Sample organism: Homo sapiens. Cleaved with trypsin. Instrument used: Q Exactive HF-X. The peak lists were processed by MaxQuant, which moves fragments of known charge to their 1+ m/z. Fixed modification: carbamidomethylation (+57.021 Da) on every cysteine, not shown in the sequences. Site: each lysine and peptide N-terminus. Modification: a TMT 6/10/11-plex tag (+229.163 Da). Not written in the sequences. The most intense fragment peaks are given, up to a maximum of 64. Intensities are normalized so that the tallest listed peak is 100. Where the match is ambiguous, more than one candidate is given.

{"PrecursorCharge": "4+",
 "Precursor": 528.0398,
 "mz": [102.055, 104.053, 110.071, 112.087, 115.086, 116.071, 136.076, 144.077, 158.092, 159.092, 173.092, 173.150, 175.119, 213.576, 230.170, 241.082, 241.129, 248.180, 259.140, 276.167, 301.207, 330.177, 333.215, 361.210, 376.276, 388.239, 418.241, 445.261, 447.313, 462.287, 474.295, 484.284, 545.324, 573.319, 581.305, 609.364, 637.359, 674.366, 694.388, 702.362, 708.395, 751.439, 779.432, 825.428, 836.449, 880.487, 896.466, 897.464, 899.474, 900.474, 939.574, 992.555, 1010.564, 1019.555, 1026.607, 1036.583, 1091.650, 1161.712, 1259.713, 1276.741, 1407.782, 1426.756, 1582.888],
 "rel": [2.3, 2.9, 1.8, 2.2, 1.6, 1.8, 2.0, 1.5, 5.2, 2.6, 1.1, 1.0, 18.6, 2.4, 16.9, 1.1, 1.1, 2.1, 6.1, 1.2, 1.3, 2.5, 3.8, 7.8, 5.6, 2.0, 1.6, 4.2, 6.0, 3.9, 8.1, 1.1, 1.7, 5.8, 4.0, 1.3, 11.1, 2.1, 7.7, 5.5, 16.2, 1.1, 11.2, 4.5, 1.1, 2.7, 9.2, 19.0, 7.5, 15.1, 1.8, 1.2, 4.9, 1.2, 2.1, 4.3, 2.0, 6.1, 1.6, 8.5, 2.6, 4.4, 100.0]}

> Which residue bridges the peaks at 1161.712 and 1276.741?
The peaks are 115.029 apart, matching asparagine (N) with deamidation with residue mass 115.027.

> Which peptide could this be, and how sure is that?
ASGQEMN(deam)GKNWAK
Confidence: very likely

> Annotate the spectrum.
imm(E) 102.055
imm(M) 104.053
imm(W) 159.092
tag ion 230.170
b1 301.207
y1 376.276
b2 388.239
b3 445.261
y2 447.313
a4 545.324
b4 573.319
a5 674.366
b5 702.362
y12-NH3²⁺ 896.466
y6 1161.712
y7-NH3 1259.713
y7 1276.741
y8 1407.782

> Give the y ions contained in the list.
y1, y2, y6, y7 and y8.

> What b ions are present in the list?
b1, b2, b3, b4 and b5.

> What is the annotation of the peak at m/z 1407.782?
mz=1407.782; ion=y8; description=the last 8 residues (MNGKNWAK), charge 1+

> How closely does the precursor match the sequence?
Theory gives m/z 528.0396; the error is then +0.4 ppm.